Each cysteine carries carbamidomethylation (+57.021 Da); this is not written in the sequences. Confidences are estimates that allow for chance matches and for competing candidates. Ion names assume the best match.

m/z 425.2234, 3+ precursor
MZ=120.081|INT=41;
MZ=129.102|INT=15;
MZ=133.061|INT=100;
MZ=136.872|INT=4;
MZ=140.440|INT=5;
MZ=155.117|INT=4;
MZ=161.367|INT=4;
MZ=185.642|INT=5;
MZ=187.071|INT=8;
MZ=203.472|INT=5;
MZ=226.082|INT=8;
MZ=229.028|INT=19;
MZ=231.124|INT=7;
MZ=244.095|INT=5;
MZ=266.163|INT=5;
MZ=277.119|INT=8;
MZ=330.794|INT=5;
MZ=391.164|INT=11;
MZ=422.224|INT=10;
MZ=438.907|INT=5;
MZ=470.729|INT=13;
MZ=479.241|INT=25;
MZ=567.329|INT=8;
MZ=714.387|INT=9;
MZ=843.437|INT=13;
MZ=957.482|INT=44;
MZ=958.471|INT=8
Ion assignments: 120.08: imm(F), 133.06: y1, 187.07: y2-NH3, 226.08: internal EN-H2O, 244.10: internal EN, 266.16: b2, 277.12: internal FE, 391.16: internal FEN, 422.22: b7²⁺, 470.73: b8-NH3²⁺, 479.24: b8²⁺, 567.33: b5, 714.39: b6, 843.44: b7, 957.48: b8
Top candidate: KHSTIFENLAN
Assignment confidence: 0.99
Lower-ranked matches: none close
Molecular formula: C56H88N16O18
Error: +1.7 ppm
Explained intensity: 78%
Bond coverage: 6 of 10
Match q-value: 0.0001
From protein: Serotransferrin (TF, P02787)
Protein's organism: Homo sapiens
Measured neutral mass: 1272.648 Da

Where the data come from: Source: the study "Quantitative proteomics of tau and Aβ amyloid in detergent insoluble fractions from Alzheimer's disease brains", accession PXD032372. Source species: Homo sapiens. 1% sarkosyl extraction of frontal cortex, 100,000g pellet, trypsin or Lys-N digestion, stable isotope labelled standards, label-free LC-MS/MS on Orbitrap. Sample conditions: material: frontal cortex; clinical group: Alzheimer's disease. Protease for the digest: Lys-N. These are HCD spectra acquired on Orbitrap Eclipse.